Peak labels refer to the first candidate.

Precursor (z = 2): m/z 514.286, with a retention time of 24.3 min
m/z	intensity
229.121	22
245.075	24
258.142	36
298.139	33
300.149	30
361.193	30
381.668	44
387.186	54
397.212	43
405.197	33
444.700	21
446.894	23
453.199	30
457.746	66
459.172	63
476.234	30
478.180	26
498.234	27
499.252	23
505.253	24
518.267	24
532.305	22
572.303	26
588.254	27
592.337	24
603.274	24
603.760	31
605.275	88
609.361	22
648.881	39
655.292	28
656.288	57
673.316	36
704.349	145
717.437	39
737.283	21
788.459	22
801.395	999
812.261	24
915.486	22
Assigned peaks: y3 = 405.197 | y4 = 476.234 | y5 = 605.275 | y6 = 704.349 | y7 = 801.395 | y8^2 = 457.746 | y2-18 = 258.142 | y3-18 = 387.186 | y5-17 = 588.254 | internal EAEE = 459.172 | internal PVEAEE = 655.292
Assignment: ILPVEAEEK, probability 99%
Modifications: none | Chemical formula: C46H78N10O16 | Cleavages seen: 6 of 8 | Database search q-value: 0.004 | Source protein: Multimodular transpeptidase-transglycosylase PBP 1A (pbp1A, A0A0H3C701) | Residues: 412-420 | Organism: Caulobacter vibrioides | Residues whose order the peaks leave open: E7-K9

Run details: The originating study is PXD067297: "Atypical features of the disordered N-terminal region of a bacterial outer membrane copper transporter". The sample comes from Caulobacter vibrioides NA1000. Experimental condition: strain: NA1000; medium: PYE. The digesting enzyme was trypsin. Spectrometer: timsTOF Pro.